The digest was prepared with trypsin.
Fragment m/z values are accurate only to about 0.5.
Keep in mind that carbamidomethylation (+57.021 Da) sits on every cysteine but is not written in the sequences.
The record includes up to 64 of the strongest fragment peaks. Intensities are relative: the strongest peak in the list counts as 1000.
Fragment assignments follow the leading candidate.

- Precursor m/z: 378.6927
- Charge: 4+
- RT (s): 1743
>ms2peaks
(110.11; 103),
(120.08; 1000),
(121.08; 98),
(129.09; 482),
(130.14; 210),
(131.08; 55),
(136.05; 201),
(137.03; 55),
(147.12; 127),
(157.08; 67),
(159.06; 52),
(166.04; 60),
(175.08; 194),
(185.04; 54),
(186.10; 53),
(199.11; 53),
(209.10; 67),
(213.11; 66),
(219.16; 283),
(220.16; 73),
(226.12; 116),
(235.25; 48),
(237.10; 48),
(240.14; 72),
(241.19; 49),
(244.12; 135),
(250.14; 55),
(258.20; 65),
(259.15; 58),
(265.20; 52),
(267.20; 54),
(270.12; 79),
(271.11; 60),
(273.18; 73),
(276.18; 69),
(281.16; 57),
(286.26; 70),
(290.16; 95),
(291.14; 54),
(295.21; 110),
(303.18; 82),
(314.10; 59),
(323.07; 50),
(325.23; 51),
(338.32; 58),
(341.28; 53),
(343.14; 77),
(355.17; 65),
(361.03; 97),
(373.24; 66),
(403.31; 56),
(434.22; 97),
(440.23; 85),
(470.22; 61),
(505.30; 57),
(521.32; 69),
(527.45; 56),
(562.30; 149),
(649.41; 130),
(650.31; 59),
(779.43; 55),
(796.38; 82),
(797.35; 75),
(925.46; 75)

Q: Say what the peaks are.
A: {"y1": 147.12, "y2": 303.18, "y4": 505.30, "y5": 562.30, "y6": 649.41, "y6^2+": 325.23, "y7": 796.38, "y8": 925.46, "y9^2+": 527.45, "y1-H2O": 129.09, "a2": 219.16, "immonium F": 120.08, "y6 isotope": 650.31}

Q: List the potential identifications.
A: FVPDKEFSGSDRK 0.99

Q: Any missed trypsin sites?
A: Cleavage was missed after K5 and R12, for a total of 2.